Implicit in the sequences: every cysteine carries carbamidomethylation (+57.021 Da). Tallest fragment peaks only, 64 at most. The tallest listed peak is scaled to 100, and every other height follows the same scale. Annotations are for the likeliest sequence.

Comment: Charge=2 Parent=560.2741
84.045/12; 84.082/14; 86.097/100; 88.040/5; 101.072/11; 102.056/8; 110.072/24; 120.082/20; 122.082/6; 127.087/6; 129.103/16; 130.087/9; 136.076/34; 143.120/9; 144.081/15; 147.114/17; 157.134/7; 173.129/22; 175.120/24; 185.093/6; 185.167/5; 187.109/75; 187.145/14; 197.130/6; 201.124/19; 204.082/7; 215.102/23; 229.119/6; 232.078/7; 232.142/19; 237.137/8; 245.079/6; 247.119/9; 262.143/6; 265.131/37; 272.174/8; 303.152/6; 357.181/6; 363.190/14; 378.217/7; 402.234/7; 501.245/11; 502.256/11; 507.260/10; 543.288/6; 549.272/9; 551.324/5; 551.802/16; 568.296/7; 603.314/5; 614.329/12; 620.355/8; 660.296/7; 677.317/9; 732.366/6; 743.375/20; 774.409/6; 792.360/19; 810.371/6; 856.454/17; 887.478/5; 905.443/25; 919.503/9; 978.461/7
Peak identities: 84.045 (imm(Q-NH3)), 84.082 (imm(K-NH3)), 86.097 (imm(L/I)), 88.040 (a1), 101.072 (imm(Q)), 129.103 (y1-H2O), 130.087 (y1-NH3), 147.114 (y1), 187.109 (a2), 215.102 (b2), 262.143 (y2), 357.181 (int LDQ), 363.190 (y3), 549.272 (y4), 660.296 (y5-NH3), 677.317 (y5), 792.360 (y6), 905.443 (y7)
Sequence: DVLDQWTDK (0.99)
Modified residues: none | Chemical formula: C49H74N12O18 | Backbone bonds with an ion: 7 of 8 | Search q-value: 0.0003 | Protein: Acyl-coenzyme A synthetase ACSM3, mitochondrial (ACSM3, Q53FZ2) | Position in protein: 63-71 | Residues whose order the peaks leave open: D1-V2

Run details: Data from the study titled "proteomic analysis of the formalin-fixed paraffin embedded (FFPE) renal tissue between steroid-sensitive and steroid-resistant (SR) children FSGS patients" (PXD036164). Organism: Homo sapiens. FFPE sections deparaffinized (xylene, ethanol series), lysed/reduced/alkylated at 99°C, trypsin digested, C18 desalted; EASY-nLC 1200 C18 75 min gradient on Q Exactive HF-X, DDA, HCD. Conditions of this sample: material: kidney biopsy, formalin-fixed paraffin-embedded; clinical group: focal segmental glomerulosclerosis (children). The proteins had been digested by trypsin. Fragmentation was done with HCD.